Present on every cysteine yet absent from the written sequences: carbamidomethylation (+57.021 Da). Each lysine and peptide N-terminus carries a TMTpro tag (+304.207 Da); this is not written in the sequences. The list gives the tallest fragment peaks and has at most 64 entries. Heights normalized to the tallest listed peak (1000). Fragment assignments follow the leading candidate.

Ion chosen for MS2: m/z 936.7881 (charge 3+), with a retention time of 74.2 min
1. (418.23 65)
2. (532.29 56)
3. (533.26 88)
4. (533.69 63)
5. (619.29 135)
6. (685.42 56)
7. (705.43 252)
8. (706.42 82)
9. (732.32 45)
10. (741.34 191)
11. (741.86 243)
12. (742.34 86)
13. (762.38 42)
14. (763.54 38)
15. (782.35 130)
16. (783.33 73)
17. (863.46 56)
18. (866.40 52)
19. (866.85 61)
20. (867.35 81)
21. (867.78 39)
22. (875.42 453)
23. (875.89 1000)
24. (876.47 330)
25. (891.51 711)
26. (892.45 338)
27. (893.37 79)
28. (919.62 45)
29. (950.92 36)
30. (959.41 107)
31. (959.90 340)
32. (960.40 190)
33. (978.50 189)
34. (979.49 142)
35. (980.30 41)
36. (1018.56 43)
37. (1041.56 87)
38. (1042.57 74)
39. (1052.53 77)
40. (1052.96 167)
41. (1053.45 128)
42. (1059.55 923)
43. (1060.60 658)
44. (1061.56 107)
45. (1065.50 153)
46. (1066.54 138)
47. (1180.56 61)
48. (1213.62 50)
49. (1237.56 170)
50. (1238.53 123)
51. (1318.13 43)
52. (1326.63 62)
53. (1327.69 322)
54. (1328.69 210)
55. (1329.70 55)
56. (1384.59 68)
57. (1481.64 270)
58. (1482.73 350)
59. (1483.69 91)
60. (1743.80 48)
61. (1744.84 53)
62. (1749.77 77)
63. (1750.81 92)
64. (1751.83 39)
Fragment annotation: y4 = 532.29 | y5 = 619.29 | y6 = 782.35 | y8 = 978.50 | y9 = 1065.50 | y10 = 1180.56 | y11 = 1237.56 | y12 = 1384.59 | y13 = 1481.64 | y13++ = 741.34 | y16 = 1749.77 | y16++ = 875.89 | y18++ = 959.90 | y20++ = 1052.96 | b1 = 418.23 | b4 = 705.43 | b5 = 762.38 | b6 = 891.51 | b8 = 1059.55 | b10 = 1213.62 | b11 = 1327.69 | b15 = 1743.80 | y13-H2O++ = 732.32 | y16-H2O++ = 866.40 | b8-H2O = 1041.56 | b4 isotope = 706.42 | y6 isotope = 783.33 | b6 isotope = 892.45 | y8 isotope = 979.49 | b8 isotope = 1060.60 | y11 isotope = 1238.53 | b11 isotope = 1328.69 | b15 isotope = 1744.84 | y16 isotope = 1750.81
Putative peptide: LTADGEPAPGNPFGDSPVYSYGHR
Posterior probability: 99%
Next best: none close
PTMs: only the fixed ones
Mass error: -1.8 ppm
Share of listed intensity explained: 69%
Source protein: Glucose/Sorbosone dehydrogenase domain-containing protein (KY5_5667c, A0A291QGX3)
Location: 210-233
Species: Streptomyces formicae
Observed mass: 2807.342 Da
Order taken from the database: T2-D4, P7-A8, P9-G10, P17-V18, Y21-R24

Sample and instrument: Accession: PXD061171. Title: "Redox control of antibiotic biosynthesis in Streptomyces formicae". The material is from Streptomyces formicae. Recorded for this sample: material: whole-cell biomass; medium: SFM agar; time: 5 days growth. Digestion enzyme: trypsin. Run on Orbitrap Eclipse, fragmented with CID. Low-resolution MS/MS; allow 0.5 m/z on fragment masses.